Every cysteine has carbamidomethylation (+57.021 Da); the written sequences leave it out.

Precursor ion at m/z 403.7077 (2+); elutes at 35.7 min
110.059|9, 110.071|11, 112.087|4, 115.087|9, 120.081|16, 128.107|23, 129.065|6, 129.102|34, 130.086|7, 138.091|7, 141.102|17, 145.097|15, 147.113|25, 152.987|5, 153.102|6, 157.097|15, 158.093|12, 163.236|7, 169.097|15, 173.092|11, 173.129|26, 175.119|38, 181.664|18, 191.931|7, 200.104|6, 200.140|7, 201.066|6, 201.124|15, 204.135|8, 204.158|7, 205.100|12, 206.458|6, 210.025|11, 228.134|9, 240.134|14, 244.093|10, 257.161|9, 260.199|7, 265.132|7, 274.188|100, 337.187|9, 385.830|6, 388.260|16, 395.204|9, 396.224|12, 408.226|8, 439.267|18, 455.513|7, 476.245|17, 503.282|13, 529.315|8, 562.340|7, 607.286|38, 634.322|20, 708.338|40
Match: ATMDGALK, 0.90
Precursor mass error: +0.6 ppm
Intensity explained: 18%
Bond coverage: 5 of 7
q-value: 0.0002
Fragment assignments: 147.113 is y1 | 260.199 is y2 | 388.260 is y4 | 503.282 is y5 | 634.322 is y6 | 173.092 is b2 | 129.102 is y1-18 | 130.086 is y1-17 | 145.097 is a2

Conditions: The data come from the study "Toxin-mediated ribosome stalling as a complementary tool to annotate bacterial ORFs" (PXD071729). The sample analysed here came from Mycobacterium tuberculosis H37Rv. The sample was digested using trypsin. The measurements were made on Orbitrap Eclipse.